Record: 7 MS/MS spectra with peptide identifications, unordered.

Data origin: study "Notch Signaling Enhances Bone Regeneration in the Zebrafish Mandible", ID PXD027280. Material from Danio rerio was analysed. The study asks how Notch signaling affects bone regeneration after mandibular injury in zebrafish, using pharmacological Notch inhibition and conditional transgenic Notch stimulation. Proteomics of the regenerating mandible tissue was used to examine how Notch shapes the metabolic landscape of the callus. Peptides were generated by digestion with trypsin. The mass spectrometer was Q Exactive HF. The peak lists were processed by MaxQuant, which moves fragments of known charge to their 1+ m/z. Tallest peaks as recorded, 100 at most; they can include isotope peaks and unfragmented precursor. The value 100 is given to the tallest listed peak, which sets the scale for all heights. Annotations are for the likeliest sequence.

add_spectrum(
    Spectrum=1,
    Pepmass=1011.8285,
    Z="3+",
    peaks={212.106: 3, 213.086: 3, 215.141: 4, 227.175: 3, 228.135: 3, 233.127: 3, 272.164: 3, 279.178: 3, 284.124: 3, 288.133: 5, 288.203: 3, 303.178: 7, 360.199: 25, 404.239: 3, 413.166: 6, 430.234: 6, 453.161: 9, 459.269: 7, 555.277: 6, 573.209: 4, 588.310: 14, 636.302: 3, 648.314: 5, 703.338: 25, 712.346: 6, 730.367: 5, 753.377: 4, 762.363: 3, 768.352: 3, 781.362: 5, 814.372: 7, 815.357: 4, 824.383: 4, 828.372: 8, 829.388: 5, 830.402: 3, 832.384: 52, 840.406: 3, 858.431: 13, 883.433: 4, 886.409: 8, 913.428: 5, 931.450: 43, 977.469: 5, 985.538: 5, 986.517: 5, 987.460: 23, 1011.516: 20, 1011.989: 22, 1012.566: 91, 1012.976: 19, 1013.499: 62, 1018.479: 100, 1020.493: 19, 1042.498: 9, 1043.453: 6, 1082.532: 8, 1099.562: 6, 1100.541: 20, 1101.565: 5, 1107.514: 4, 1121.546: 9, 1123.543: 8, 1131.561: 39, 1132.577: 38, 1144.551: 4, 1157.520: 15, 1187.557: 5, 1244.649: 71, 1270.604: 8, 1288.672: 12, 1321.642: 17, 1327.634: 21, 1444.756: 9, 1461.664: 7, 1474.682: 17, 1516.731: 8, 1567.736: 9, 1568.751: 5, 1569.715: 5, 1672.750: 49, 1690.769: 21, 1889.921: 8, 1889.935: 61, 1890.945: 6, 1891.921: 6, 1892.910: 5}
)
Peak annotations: 303.178 y2, 360.199 y3, 459.269 y4, 588.310 y5, 703.338 y6, 832.384 y7, 931.450 y8, 1018.479 y9, 1131.561 y10, 1244.649 y11, 1444.756 y13, 272.164 b3, 730.367 b7, 858.431 b8, 987.460 b9, 1100.541 b10, 1187.557 b11, 1461.664 b13, 1690.769 b15, 814.372 y7-H2O, 815.357 y7-NH3, 913.428 y8-H2O, 712.346 b7-H2O, 840.406 b8-H2O, 1082.532 b10-H2O, 1672.750 b15-H2O, 227.175 internal-IL
Possible peptides:
1. LGTEESLQELSNC(+57.02)QTVILSVEDEVGQR: 0.99

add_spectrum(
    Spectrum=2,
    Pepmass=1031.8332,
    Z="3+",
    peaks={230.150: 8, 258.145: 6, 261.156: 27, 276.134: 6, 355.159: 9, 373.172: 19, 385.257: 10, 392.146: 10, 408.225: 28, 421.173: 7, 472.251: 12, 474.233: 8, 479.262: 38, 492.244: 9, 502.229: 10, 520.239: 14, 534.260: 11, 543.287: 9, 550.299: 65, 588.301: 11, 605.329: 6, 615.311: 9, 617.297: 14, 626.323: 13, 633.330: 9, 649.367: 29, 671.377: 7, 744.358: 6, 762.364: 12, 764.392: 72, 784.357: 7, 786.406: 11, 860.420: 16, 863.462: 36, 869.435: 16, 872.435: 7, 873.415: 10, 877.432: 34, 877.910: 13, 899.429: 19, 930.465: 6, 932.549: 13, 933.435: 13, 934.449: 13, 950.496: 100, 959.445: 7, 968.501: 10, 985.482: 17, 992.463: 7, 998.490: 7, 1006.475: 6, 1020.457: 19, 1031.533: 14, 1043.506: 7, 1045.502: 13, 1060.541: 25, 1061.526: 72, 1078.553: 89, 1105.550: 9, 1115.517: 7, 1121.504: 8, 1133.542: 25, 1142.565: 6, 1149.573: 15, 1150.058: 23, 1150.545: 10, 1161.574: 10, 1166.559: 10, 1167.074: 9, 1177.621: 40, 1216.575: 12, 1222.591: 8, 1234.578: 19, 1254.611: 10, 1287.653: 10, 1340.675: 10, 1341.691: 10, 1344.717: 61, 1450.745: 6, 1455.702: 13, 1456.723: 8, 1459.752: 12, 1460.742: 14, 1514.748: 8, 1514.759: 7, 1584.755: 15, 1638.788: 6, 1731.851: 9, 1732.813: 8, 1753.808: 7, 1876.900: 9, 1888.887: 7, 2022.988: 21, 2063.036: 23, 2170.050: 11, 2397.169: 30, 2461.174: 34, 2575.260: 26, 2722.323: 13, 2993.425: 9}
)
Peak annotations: 261.156 y2, 408.225 y3, 479.262 y4, 550.299 y5, 649.367 y6, 764.392 y7, 863.462 y8, 950.496 y9, 1078.553 y10, 1177.621 y11, 1340.675 y12, 1455.702 y13, 1584.755 y14, 1731.851 y15, 930.465 y16++, 1166.559 y20++, 2461.174 y21, 1287.653 y22++, 258.145 b3, 373.172 b4, 520.239 b5, 633.330 b6, 762.364 b7, 1020.457 b9, 1133.542 b10, 1234.578 b11, 1638.788 b14, 1753.808 b15, 1060.541 y10-H2O, 1061.526 y10-NH3, 784.357 y14-NH3++, 1222.591 y21-NH3++, 355.159 b4-H2O, 502.229 b5-H2O, 615.311 b6-H2O, 744.358 b7-H2O, 1115.517 b10-H2O, 1216.575 b11-H2O, 230.150 a3, 492.244 a5, 605.329 a6, 992.463 a9, 392.146 internal-FED, 421.173 internal-GTDF
Possible peptides:
1. VGTDFLEEEITKFEDYVQSVDVAAFNK: 0.99

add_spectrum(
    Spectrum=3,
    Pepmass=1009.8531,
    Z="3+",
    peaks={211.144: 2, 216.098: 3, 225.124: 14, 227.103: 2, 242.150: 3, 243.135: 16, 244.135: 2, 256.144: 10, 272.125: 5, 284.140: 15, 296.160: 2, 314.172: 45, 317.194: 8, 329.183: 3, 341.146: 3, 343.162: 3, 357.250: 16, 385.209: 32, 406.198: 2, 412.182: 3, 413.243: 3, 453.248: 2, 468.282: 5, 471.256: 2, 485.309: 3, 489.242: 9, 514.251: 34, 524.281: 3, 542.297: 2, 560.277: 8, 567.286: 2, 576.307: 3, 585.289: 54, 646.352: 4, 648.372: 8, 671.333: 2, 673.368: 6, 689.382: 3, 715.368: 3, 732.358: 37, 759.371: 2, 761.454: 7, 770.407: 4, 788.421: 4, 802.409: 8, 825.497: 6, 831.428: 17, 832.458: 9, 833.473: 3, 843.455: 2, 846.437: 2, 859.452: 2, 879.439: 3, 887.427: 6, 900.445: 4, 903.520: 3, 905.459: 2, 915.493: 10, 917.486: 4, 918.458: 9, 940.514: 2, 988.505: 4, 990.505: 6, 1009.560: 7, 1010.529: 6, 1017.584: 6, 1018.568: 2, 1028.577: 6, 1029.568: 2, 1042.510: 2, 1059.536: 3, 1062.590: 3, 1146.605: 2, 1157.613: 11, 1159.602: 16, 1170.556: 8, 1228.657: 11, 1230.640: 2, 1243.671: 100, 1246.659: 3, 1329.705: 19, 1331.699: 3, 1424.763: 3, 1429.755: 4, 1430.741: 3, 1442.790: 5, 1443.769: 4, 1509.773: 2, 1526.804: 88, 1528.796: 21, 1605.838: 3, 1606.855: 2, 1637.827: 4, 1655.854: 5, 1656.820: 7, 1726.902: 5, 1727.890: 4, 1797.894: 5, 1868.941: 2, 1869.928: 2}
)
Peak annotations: 357.250 y3, 485.309 y4, 648.372 y5, 761.454 y6, 1017.584 y9, 1243.671 y11, 1429.755 y12, 1526.804 y13, 1655.854 y14, 243.135 b2, 314.172 b3, 385.209 b4, 514.251 b5, 585.289 b6, 732.358 b7, 831.428 b8, 918.458 b9, 1159.602 b11, 1230.640 b12, 468.282 y4-NH3, 1509.773 y13-NH3, 1637.827 y14-H2O, 225.124 b2-H2O, 296.160 b3-H2O, 900.445 b9-H2O, 211.144 internal-PL, 216.098 internal-SQ, 227.103 internal-EP, 242.150 internal-QI, 256.144 internal-PW-CO, 272.125 internal-AAE, 284.140 internal-PW, 329.183 internal-SQI, 341.146 internal-PEN, 343.162 internal-AAEA, 412.182 internal-PENA, 244.135 b2 isotope
Possible peptides:
1. (+42.01)-SLAAEAFVSQIAAAEPWPENAALYQPLK: 0.99

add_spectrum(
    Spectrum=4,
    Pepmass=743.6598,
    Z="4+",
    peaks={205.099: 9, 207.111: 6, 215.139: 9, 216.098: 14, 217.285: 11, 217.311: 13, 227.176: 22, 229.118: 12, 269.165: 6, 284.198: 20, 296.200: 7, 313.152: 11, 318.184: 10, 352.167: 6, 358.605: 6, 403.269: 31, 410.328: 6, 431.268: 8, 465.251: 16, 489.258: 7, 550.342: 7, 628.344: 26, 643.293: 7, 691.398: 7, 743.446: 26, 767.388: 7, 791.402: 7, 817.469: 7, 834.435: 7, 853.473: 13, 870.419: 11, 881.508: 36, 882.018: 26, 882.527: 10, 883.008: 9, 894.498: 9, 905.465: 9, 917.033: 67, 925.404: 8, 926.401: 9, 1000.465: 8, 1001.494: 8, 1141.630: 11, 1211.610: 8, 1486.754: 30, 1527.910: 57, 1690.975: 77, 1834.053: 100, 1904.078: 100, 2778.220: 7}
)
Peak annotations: 1527.910 y13, 1690.975 y14, 881.508 y15++, 917.033 y16++, 1904.078 y17, 1141.630 y20++, 905.465 b9, 215.139 internal-LT, 216.098 internal-TN, 227.176 internal-LL, 284.198 internal-GLL
Possible peptides:
1. YGISVGLTNYAAAYC(+57.02)TGLLLARRLLNK: 0.90

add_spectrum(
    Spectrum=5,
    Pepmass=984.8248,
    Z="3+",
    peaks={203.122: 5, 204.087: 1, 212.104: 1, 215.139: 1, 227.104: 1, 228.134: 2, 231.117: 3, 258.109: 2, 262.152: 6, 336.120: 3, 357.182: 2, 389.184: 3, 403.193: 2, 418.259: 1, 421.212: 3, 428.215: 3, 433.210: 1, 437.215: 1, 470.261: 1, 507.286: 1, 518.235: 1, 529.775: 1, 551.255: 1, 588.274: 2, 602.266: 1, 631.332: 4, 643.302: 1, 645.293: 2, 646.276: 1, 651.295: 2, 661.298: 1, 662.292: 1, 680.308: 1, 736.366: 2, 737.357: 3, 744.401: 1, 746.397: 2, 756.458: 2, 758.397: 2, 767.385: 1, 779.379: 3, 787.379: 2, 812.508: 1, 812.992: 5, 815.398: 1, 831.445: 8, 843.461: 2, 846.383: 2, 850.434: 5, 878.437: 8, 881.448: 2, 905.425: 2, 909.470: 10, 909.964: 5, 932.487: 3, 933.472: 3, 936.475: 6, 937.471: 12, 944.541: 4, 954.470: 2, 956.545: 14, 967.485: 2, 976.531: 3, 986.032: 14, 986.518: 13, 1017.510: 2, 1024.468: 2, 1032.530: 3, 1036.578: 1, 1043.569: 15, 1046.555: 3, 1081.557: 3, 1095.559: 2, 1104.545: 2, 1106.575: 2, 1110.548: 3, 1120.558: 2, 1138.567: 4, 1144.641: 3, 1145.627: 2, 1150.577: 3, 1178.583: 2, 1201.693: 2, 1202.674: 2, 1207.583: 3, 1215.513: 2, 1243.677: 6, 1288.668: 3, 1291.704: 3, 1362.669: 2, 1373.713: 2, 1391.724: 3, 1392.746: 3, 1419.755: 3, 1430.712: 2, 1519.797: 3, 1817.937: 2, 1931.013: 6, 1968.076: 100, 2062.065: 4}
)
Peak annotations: 631.332 y6, 831.445 y8, 944.541 y9, 1144.641 y11, 1291.704 y12, 1419.755 y13, 1817.937 y17, 909.470 y17++, 1931.013 y18, 2062.065 y19, 231.117 b2, 661.298 b6, 470.261 y4-NH3, 643.302 b6-H2O, 203.122 a2, 909.964 y17++ isotope
Possible peptides:
1. VMFGPEMVMLGPDEQFTVLSLSGDKPK: 0.90

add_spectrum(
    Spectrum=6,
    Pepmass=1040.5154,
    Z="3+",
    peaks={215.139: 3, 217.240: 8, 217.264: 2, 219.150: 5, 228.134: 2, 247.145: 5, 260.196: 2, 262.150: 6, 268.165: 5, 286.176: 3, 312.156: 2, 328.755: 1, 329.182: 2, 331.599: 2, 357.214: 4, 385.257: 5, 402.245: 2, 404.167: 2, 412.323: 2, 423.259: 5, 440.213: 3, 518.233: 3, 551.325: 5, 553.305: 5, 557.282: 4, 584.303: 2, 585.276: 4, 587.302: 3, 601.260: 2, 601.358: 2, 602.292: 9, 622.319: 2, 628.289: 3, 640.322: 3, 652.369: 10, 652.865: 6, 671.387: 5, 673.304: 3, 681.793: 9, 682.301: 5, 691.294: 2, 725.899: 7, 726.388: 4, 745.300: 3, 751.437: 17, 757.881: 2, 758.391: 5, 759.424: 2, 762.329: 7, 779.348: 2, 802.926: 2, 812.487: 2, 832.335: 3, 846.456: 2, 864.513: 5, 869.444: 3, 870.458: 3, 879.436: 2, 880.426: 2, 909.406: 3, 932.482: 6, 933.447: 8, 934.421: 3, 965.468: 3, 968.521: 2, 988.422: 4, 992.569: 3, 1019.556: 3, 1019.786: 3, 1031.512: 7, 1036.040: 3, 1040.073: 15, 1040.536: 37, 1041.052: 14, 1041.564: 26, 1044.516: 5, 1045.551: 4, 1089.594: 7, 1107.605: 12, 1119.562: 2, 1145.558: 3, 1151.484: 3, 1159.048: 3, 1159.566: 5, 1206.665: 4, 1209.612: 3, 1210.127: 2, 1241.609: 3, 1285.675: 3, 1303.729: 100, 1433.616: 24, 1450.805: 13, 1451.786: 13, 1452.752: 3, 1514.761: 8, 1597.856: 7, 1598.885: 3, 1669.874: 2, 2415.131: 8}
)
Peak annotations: 260.196 y2, 423.259 y3, 551.325 y4, 751.437 y6, 864.513 y7, 992.569 y8, 1107.605 y9, 1206.665 y10, 1303.729 y11, 652.369 y11++, 1450.805 y12, 725.899 y12++, 1597.856 y13, 870.458 y15++, 286.176 b3, 357.214 b4, 602.292 b6, 762.329 b7, 988.422 b9, 1151.484 b10, 1089.594 y9-H2O, 268.165 b3-H2O, 585.276 b6-NH3, 745.300 b7-NH3, 1433.616 b14-H2O, 215.139 internal-TI, 312.156 internal-PVD, 329.182 internal-QIS, 440.213 internal-PVDQ
Possible peptides:
1. ATIANMC(+57.02)PEYGATAAFFPVDQISIQYLK: 0.99

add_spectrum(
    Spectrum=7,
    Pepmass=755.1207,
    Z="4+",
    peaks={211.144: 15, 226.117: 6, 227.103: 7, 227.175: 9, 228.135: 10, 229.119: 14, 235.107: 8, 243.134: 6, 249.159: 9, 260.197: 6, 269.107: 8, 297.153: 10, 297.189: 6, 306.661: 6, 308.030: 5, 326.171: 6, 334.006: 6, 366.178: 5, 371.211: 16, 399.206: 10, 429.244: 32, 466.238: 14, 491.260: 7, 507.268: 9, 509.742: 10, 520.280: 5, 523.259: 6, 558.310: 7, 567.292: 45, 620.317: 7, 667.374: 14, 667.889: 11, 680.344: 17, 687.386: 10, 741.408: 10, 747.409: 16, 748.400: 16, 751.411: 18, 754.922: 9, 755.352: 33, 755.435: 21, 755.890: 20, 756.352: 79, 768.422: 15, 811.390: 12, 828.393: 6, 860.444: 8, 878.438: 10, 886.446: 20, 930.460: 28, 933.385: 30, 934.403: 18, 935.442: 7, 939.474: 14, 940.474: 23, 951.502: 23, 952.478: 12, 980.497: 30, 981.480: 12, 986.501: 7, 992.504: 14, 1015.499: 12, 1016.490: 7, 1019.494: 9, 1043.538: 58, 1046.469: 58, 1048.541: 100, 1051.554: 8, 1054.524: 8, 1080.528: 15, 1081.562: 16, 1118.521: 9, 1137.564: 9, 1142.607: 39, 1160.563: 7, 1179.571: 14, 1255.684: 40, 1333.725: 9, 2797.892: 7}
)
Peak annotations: 466.238 y3, 567.292 y4, 751.411 y6, 951.502 y8, 1048.541 y9, 1179.571 y10, 620.317 y16+++, 986.501 y17++, 933.385 b8, 1046.469 b9, 1160.563 b21-H2O++, 366.178 internal-VEH
Possible peptides:
1. ANDHQGFYLLNSIVEHMPAEAITQYR: 0.90